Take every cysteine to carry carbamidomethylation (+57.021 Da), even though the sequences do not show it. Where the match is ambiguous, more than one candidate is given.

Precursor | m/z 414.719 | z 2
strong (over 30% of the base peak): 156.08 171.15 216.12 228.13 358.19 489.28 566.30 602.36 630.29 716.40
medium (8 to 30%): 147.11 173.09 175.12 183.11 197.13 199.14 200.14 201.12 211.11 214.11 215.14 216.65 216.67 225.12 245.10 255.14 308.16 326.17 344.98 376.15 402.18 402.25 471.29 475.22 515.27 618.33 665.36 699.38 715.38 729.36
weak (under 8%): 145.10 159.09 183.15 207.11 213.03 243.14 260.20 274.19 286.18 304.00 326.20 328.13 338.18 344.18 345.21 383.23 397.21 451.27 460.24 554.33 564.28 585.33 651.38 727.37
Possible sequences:
1) VVDLM[Oxidation]VH: 99%
Mods: oxidation on M5
Molecular formula: C36H61N9O11S
Calculated monoisotopic mass: 827.4211 Da
Matched intensity: 30%
Backbone bonds with an ion: 6 of 6
From protein: Glyceraldehyde-3-phosphate dehydrogenase (GAPDH, P10096)
Residues: 322-328
Precursor neutral mass: 827.423 Da
Cleavage: one end was not made by the enzyme
Stretches of unproven order: none
Ion assignments:
  156.08 y1
  255.14 y2
  402.18 y3
  515.27 y4
  630.29 y5
  729.36 y6
  199.14 b2
  338.18 y3-CH4SO
  451.27 y4-CH4SO
  566.30 y5-CH4SO
  665.36 y6-CH4SO
  171.15 a2
  286.18 a3
  376.15 internal-DLM[Oxidation]
  475.22 internal-VDLM[Oxidation]

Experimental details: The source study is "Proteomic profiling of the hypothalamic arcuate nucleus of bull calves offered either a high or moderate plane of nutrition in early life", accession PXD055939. The sample was obtained from Bos taurus. The sample: material: hypothalamic arcuate nucleus. Digestion: trypsin. Instrument = Q Exactive HF; fragmentation = HCD.